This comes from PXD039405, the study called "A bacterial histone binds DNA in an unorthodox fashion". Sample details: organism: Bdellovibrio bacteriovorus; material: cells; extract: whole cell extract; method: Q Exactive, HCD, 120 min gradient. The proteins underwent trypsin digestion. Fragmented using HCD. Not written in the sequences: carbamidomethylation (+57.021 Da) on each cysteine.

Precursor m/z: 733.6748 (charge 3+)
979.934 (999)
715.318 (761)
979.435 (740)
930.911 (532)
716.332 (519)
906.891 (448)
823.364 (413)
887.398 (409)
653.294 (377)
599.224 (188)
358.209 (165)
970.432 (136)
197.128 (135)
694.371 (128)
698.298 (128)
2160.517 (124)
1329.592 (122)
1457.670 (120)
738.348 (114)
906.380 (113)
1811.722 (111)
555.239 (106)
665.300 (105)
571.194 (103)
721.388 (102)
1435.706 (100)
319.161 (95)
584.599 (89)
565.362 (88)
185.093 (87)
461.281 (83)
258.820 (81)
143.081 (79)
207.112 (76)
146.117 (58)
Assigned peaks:
m/z 319.161: y3 +GDK
m/z 1329.592: y11
m/z 665.300: y11(2+)
m/z 823.364: y15(2+)
m/z 887.398: y17(2+) +GA
m/z 930.911: y18(2+) +S
m/z 979.435: y19(2+) +P
m/z 653.294: y19(3+)
m/z 143.081: b2 +AA
m/z 970.432: y19-H2O(2+)
m/z 979.934: y19(2+) iso1
Best match: AAVPSGASTGAHEACELRDGDK - 0.90
PTMs: only the fixed ones
Monoisotopic mass: 2198.0022 Da
Explained intensity: 50%
Cleavages seen: 7 of 21
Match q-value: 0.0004
From protein: Enolase (eno, Q6MPQ2)
Protein positions: 35-56
Protein's organism: Bdellovibrio bacteriovorus
Neutral mass: 2198.003 Da
Residues the ladder does not order: G6-A7, S8-A11, H12-D19, G20-K22